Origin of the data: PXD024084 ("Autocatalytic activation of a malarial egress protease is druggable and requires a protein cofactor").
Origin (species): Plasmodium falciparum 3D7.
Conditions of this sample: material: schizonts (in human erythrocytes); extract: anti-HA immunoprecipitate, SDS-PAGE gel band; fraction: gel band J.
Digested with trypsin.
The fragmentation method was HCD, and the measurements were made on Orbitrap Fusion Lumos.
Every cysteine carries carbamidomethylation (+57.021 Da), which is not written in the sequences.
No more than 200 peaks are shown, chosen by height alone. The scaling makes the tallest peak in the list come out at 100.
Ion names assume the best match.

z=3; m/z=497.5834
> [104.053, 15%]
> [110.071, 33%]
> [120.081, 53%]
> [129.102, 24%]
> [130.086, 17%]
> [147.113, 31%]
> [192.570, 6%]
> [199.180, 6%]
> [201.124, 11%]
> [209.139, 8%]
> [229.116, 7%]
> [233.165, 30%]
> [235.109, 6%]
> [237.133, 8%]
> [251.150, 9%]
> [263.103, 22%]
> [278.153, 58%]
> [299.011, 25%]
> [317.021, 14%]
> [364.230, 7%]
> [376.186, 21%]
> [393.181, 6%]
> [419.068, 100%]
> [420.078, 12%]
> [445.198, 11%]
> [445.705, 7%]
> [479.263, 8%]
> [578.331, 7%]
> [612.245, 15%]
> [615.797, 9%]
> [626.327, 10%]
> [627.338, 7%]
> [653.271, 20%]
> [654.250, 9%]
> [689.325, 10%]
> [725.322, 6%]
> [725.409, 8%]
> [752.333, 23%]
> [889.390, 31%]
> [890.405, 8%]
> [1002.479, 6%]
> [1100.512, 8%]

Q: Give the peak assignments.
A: y1 +K = 147.11, y2 +M = 278.15, y3 +D = 393.18, y5 +ME = 653.27, y6 +V = 752.33, y7 +H = 889.39, y7²⁺ = 445.20, y8 +L = 1002.48, y10²⁺ +DL = 615.80, y11²⁺ +F = 689.33, b3 +IFD = 376.19, y1-H2O = 129.10, y1-NH3 = 130.09, a2 = 233.17, DL-CO internal = 201.12, HV-CO internal = 209.14, DL internal = 229.12, FD-CO internal = 235.11, HV internal = 237.13, LH internal = 251.15, FD internal = 263.10, DLLH internal = 479.26, imm M = 104.05, imm H = 110.07, imm F = 120.08

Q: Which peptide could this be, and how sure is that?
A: IFDLLHVMEDMK (0.99)

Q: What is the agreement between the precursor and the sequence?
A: m/z calculated: 497.5842. Resulting error: -1.7 ppm.

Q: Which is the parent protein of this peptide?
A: Merozoite surface protein MSA180 (PF3D7_1014100, Q8IJQ4), residues 539 to 550.

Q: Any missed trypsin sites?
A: No site was missed.